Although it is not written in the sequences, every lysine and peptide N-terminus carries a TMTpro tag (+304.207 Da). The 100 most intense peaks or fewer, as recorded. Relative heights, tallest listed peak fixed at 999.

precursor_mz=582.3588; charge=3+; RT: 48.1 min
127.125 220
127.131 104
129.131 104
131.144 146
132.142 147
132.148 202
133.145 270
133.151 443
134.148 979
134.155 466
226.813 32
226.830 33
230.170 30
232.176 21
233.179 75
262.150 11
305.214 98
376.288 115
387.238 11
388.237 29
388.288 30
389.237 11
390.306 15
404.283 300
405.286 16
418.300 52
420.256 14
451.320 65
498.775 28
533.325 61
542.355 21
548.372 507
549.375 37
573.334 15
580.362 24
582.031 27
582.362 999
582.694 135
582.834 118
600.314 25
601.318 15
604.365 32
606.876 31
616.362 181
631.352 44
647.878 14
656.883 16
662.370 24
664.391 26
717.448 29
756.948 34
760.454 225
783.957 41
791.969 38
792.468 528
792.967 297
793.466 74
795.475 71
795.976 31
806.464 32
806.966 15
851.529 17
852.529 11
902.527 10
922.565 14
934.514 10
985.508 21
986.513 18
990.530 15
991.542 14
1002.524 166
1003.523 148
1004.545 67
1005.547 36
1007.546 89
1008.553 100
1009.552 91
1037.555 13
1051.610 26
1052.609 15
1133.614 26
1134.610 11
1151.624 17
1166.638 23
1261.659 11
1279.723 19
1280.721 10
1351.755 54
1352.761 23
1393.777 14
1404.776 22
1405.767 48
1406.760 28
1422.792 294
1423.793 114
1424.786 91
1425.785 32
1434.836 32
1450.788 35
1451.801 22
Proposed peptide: LDEAKEK
Estimated confidence: fairly high, 90%
Other candidates: none close
Modified residues: only the fixed ones; Formula: C59[13C]21H136N12[15N]6O23; Intensity explained: 48%; Cleavages seen: 5 of 6; Protein: HTH cro/C1-type domain-containing protein (Bd0687, Q6MQ01); Protein positions: 131-137; Protein's organism: Bdellovibrio bacteriovorus; Neutral mass: 1744.055 Da; Order taken from the database: A4-K5
Annotation:
  582.362 precursor+++
  134.148 reporter
  134.155 reporter
  133.151 reporter
  133.145 reporter
  127.125 reporter
  132.148 reporter
  132.142 reporter
  131.144 reporter
  582.694 precursor+++ iso1
  129.131 reporter
  127.131 reporter
  305.214 intact tag
  451.320 y1
  533.325 b2
  418.300 b1
  606.876 y5++
  664.391 y6++
  580.362 y2
  662.370 b3
  542.355 y4++
  390.306 a1
  647.878 b6++
Probably mixed in: VEALANSR [z=2] - y2 262.150, b3 604.365, y6 631.352, b4 717.448, b6 902.527

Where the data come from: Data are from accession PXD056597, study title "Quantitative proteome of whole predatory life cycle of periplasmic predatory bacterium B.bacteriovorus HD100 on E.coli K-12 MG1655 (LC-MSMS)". The sample material stems from Bdellovibrio bacteriovorus HD100. The proteins had been digested by trypsin. The measurements were made on Orbitrap Fusion Lumos.